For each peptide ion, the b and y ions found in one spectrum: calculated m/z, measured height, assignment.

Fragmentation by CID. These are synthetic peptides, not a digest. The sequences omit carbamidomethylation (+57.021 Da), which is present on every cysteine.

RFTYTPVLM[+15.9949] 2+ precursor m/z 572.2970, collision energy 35
(166.053 | 16) "y1"
(279.137 | 61) "y2"
(304.177 | 1) "b2"
(378.206 | 1) "y3"
(383.698 | 4) "b6²⁺"
(405.224 | 2) "b3"
(433.232 | 6) "b7²⁺"
(475.258 | 77) "y4"
(489.774 | 22) "b8²⁺"
(669.336 | 79) "b5"
(739.370 | 2) "y6"
(766.388 | 2) "b6"
(865.457 | 97) "b7"
(978.541 | 100) "b8"

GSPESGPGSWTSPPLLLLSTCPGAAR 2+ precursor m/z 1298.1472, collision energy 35
(471.267 | 8) "y5"
(612.262 | 1) "b7"
(631.298 | 8) "y6"
(732.346 | 7) "y7"
(733.413 | 4) "y14²⁺"
(756.316 | 2) "b9"
(819.378 | 31) "y8"
(920.493 | 2) "y17²⁺"
(932.462 | 21) "y9"
(942.395 | 6) "b10"
(1041.046 | 20) "y20²⁺"
(1043.443 | 6) "b11"
(1045.546 | 24) "y10"
(1069.557 | 17) "y21²⁺"
(1130.475 | 15) "b12"
(1158.630 | 12) "y11"
(1177.594 | 1) "y23²⁺"
(1226.120 | 63) "y24²⁺"
(1227.528 | 16) "b13"
(1269.636 | 3) "y25²⁺"
(1271.714 | 3) "y12"
(1368.767 | 8) "y13"
(1437.664 | 3) "b15"
(1465.820 | 100) "y14"
(1550.749 | 7) "b16"
(1552.852 | 31) "y15"
(1653.899 | 26) "y16"
(1663.833 | 5) "b17"
(1776.917 | 7) "b18"
(1839.979 | 9) "y17"
(1863.949 | 2) "b19"
(1927.011 | 3) "y18"
(1964.996 | 2) "b20"

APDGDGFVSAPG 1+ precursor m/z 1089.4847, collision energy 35
(456.173 | 4) "b5"
(634.320 | 3) "y7"
(660.262 | 7) "b7"
(749.346 | 2) "y8"
(759.331 | 17) "b8"
(806.368 | 1) "y9"
(846.363 | 10) "b9"
(917.400 | 100) "b10"
(1014.453 | 2) "b11"
(1018.448 | 1) "y11"

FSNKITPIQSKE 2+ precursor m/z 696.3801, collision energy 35
(235.108 | 3) "b2"
(276.155 | 7) "y2"
(349.151 | 5) "b3"
(363.187 | 18) "y3"
(458.261 | 1) "y8²⁺"
(477.246 | 27) "b4"
(491.246 | 13) "y4"
(515.290 | 1) "b9²⁺"
(522.308 | 4) "y9²⁺"
(558.806 | 3) "b10²⁺"
(579.330 | 16) "y10²⁺"
(590.330 | 57) "b5"
(604.330 | 7) "y5"
(622.846 | 34) "y11²⁺"
(691.377 | 2) "b6"
(701.383 | 17) "y6"
(788.430 | 2) "b7"
(802.430 | 100) "y7"
(901.514 | 31) "b8"
(915.515 | 62) "y8"
(1029.573 | 41) "b9"
(1043.609 | 10) "y9"
(1116.605 | 23) "b10"
(1157.652 | 4) "y10"
(1244.684 | 2) "y11"

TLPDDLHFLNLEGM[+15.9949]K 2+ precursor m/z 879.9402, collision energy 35
(351.170 | 2) "y3"
(480.212 | 1) "y4"
(484.250 | 1) "y8²⁺"
(542.246 | 1) "b5"
(552.779 | 2) "y9²⁺"
(593.296 | 3) "y5"
(609.321 | 2) "y10²⁺"
(640.338 | 1) "b11²⁺"
(655.330 | 2) "b6"
(666.834 | 5) "y11²⁺"
(704.859 | 1) "b12²⁺"
(707.339 | 8) "y6"
(724.348 | 4) "y12²⁺"
(733.370 | 4) "b13²⁺"
(772.874 | 100) "y13²⁺"
(792.389 | 7) "b7"
(806.887 | 3) "b14²⁺"
(820.423 | 6) "y7"
(829.416 | 3) "y14²⁺"
(939.457 | 3) "b8"
(967.492 | 9) "y8"
(1052.541 | 4) "b9"
(1104.551 | 11) "y9"
(1166.584 | 3) "b10"
(1217.635 | 5) "y10"
(1279.668 | 2) "b11"
(1332.662 | 2) "y11"
(1408.711 | 5) "b12"
(1544.741 | 4) "y13"
(1612.768 | 2) "b14"

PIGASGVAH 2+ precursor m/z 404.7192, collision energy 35
(156.077 | 27) "y1"
(211.144 | 26) "b2"
(227.114 | 5) "y2"
(235.622 | 2) "y5²⁺"
(268.166 | 4) "b3"
(271.140 | 2) "y6²⁺"
(326.182 | 3) "y3"
(339.203 | 8) "b4"
(356.193 | 8) "y8²⁺"
(383.204 | 22) "y4"
(426.235 | 3) "b5"
(470.236 | 10) "y5"
(483.256 | 2) "b6"
(541.273 | 4) "y6"
(582.325 | 6) "b7"
(598.294 | 100) "y7"
(653.362 | 10) "b8"
(711.378 | 7) "y8"

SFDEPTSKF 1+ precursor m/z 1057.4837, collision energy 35
(350.135 | 2) "b3"
(381.213 | 6) "y3"
(479.177 | 7) "b4"
(482.261 | 3) "y4"
(576.230 | 2) "b5"
(579.314 | 100) "y5"
(677.278 | 9) "b6"
(708.356 | 33) "y6"
(764.310 | 23) "b7"
(823.383 | 18) "y7"
(892.405 | 25) "b8"
(970.452 | 1) "y8"

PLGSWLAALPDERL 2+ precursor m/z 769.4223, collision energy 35
(268.166 | 2) "b3"
(288.203 | 3) "y2"
(355.198 | 3) "b4"
(417.246 | 40) "y3"
(532.273 | 2) "y4"
(541.277 | 8) "b5"
(629.325 | 100) "y5"
(654.361 | 26) "b6"
(703.875 | 8) "b13²⁺"
(725.398 | 20) "b7"
(742.409 | 49) "y6"
(796.435 | 27) "b8"
(813.446 | 53) "y7"
(884.484 | 65) "y8"
(909.519 | 52) "b9"
(997.568 | 34) "y9"
(1006.572 | 1) "b10"
(1121.599 | 19) "b11"
(1183.647 | 11) "y10"
(1250.642 | 1) "b12"
(1270.679 | 3) "y11"
(1327.700 | 14) "y12"

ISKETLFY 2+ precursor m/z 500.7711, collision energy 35
(182.081 | 44) "y1"
(201.123 | 12) "b2"
(329.218 | 46) "b3"
(410.234 | 11) "b7²⁺"
(442.234 | 5) "y3"
(458.261 | 4) "b4"
(543.281 | 2) "y4"
(559.309 | 9) "b5"
(672.324 | 46) "y5"
(800.419 | 31) "y6"
(819.461 | 100) "b7"
(887.451 | 27) "y7"

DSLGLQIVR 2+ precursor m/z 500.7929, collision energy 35
(175.119 | 14) "y1"
(203.066 | 5) "b2"
(274.187 | 25) "y2"
(314.711 | 2) "y5²⁺"
(316.150 | 8) "b3"
(343.221 | 2) "y6²⁺"
(373.172 | 15) "b4"
(387.271 | 25) "y3"
(399.763 | 48) "y7²⁺"
(443.279 | 7) "y8²⁺"
(486.256 | 32) "b5"
(515.330 | 63) "y4"
(614.314 | 12) "b6"
(628.414 | 29) "y5"
(685.436 | 100) "y6"
(727.398 | 22) "b7"
(798.520 | 14) "y7"
(826.467 | 27) "b8"